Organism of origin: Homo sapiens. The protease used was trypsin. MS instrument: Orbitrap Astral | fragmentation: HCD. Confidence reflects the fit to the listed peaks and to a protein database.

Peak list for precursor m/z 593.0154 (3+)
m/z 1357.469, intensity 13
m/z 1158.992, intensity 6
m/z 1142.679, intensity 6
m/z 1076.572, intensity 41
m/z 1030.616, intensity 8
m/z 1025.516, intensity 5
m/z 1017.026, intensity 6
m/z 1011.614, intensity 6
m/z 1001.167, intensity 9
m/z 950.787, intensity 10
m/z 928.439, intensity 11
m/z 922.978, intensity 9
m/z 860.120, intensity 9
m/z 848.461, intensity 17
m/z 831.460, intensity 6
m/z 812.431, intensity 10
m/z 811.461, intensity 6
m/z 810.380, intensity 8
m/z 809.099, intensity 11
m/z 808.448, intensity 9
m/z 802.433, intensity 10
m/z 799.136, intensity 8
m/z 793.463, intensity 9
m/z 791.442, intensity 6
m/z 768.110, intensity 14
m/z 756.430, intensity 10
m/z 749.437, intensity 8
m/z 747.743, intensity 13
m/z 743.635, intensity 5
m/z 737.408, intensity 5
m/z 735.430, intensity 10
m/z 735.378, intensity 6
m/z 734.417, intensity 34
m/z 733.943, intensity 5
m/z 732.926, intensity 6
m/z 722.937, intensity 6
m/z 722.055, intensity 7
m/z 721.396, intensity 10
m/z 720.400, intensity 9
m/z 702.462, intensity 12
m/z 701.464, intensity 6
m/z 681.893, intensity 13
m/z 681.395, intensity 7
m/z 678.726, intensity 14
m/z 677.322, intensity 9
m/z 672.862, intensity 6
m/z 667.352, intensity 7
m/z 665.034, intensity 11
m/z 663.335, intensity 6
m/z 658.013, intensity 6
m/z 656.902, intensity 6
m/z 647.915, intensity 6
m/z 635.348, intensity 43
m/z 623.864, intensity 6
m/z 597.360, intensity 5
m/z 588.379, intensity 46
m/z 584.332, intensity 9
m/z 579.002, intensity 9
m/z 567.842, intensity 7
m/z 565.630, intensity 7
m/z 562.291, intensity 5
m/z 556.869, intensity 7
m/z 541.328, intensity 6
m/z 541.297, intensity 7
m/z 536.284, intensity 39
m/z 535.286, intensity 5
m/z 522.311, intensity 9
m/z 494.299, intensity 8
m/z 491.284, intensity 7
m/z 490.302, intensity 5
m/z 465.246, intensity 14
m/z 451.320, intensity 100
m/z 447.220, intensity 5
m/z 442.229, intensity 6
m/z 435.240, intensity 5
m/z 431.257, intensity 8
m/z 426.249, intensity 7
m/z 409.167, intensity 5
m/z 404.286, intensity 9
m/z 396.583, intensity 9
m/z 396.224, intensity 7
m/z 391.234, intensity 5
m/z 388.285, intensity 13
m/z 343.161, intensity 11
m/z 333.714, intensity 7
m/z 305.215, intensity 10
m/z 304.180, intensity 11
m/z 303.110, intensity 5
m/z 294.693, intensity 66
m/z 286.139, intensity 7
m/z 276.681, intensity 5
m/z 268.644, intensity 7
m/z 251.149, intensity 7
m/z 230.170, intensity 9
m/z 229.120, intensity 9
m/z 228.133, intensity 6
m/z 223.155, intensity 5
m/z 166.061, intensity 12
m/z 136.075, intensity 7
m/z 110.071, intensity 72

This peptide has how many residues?
The peptide is 11 residues long.

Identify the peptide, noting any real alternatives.
[TMTpro]-C[Carbamidomethyl]AVVGGLDIHK[TMTpro] (99%)

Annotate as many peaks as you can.
451.320 y1, 588.379 y2, 294.693 y2²⁺, 701.464 y3, 522.311 y7²⁺, 1142.679 y8, 656.902 y10²⁺, 465.246 b1, 536.284 b2, 635.348 b3, 734.417 b4, 791.442 b5, 848.461 b6, 1076.572 b8, 223.155 internal-IH-CO, 228.133 internal-GGL, 229.120 internal-LD, 251.149 internal-IH, 286.139 internal-GLD, 343.161 internal-GGLD, 110.071 Imm-H, 305.215 tag ion